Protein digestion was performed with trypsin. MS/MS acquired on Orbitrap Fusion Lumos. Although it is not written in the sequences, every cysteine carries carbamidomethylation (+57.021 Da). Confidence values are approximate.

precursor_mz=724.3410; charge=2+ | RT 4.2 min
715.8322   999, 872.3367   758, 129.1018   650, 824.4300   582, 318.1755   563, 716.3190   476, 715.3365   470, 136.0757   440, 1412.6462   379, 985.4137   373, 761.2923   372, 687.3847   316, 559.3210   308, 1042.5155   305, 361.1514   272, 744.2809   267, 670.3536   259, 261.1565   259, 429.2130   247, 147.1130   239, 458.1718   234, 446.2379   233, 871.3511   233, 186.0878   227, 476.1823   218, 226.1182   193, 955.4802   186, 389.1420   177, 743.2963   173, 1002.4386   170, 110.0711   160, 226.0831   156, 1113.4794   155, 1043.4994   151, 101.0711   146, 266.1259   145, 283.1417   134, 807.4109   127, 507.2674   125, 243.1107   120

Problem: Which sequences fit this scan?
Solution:
#1 QGGYSMHQLQGNK (confident)

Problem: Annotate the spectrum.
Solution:
mz,ion
715.83,p-NH3^2+
872.34,b8-NH3
129.10,y1-H2O
824.43,y7
318.18,y3
715.34,p-H2O^2+
136.08,immonium Y
985.41,b9-NH3
761.29,b7
687.38,y6
559.32,y5
1042.52,y9
744.28,b7-NH3
670.35,y6-NH3
261.16,y2
429.21,y4-NH3
147.11,y1
446.24,y4
871.35,b8-H2O
186.09,b2
476.18,b5-NH3
955.48,y8
389.14,b4-NH3
743.30,b7-H2O
1002.44,b9
110.07,immonium H
226.08,b3-NH3
1113.48,b10-NH3
101.07,a1
266.13,int(HQ)
807.41,y7-NH3
507.27,int(HQLQ)
243.11,b3

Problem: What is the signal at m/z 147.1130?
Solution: The m/z 147.1130 peak is y1, meaning the last residue (K), charge 1+.

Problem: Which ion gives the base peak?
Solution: The ion p-NH3^2+ gives the peak at m/z 715.8322; it corresponds to the whole peptide after loss of ammonia.

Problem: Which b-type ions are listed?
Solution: b2, b3, b7 and b9.

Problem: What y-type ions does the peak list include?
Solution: y1, y2, y3, y4, y5, y6, y7, y8 and y9.